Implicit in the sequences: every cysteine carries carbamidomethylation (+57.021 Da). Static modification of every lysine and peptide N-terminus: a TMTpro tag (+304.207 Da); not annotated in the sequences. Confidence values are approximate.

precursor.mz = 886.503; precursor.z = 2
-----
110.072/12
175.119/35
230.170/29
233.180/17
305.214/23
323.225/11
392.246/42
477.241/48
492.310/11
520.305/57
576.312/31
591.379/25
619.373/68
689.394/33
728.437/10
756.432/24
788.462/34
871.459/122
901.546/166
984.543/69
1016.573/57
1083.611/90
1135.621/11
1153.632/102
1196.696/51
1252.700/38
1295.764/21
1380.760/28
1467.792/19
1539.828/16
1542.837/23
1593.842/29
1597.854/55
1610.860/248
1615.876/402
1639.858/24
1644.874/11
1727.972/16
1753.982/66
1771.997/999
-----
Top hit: SQVHDIVLVGGSTR (confidence 99%)
Mods: only the fixed ones; Chemical formula: C70[13C]7H131N21[15N]2O24; Backbone bonds with an ion: 10 of 13; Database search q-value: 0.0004; Residues whose order the peaks leave open: G10-T13
Fragment annotation: 110.072 = Imm-H, 175.119 = y1, 305.214 = tag ion, 392.246 = b1, 477.241 = y5, 492.310 = a2, 520.305 = b2, 576.312 = y6, 591.379 = a3, 619.373 = b3, 689.394 = y7, 728.437 = a4, 756.432 = b4, 788.462 = y8, 871.459 = b5, 901.546 = y9, 984.543 = b6, 1016.573 = y10, 1083.611 = b7, 1135.621 = y11-H2O, 1153.632 = y11, 1196.696 = b8, 1252.700 = y12, 1295.764 = b9, 1380.760 = y13, 1771.997 = parent

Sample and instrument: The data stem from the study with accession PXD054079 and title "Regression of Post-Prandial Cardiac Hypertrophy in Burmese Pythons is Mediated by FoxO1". The biological material was derived from Python bivittatus. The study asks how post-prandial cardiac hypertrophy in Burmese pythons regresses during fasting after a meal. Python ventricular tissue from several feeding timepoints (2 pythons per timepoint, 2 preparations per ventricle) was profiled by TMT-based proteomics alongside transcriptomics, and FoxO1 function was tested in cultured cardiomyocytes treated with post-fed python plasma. Sample details: material: heart ventricle tissue; mixed: pooled feeding timepoints (TMT multiplex). Cleaved with trypsin. Instrument used: Q Exactive HF-X. The software merged each recognised isotope cluster into one peak at charge 1.